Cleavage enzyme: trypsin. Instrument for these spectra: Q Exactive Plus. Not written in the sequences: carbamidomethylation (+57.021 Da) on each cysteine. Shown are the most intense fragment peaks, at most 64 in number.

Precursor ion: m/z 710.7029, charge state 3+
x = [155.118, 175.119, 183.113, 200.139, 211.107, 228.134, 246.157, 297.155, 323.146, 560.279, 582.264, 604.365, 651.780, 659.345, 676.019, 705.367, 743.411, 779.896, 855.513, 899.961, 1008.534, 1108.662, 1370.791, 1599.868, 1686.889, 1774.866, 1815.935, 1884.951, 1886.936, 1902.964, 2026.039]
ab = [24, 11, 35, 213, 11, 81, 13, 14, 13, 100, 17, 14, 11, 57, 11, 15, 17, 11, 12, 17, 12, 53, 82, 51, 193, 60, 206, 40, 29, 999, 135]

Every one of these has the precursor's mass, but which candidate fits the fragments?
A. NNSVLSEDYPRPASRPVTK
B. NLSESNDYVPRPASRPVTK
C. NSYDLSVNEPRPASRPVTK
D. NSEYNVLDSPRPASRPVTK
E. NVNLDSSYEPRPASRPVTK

B - NLSESNDYVPRPASRPVTK.

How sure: very strong, 99%
Peak identities:
1902.964 → y17
200.139 → a2
1815.935 → y16
1686.889 → y15
1370.791 → y12
228.134 → b2
1108.662 → y10
1599.868 → y14
1884.951 → y17-H2O
743.411 → y13(2+)
899.961 → y16-NH3(2+)
604.365 → y11(2+)
297.155 → b3-H2O
1008.534 → y18(2+)
855.513 → y8
211.107 → b2-NH3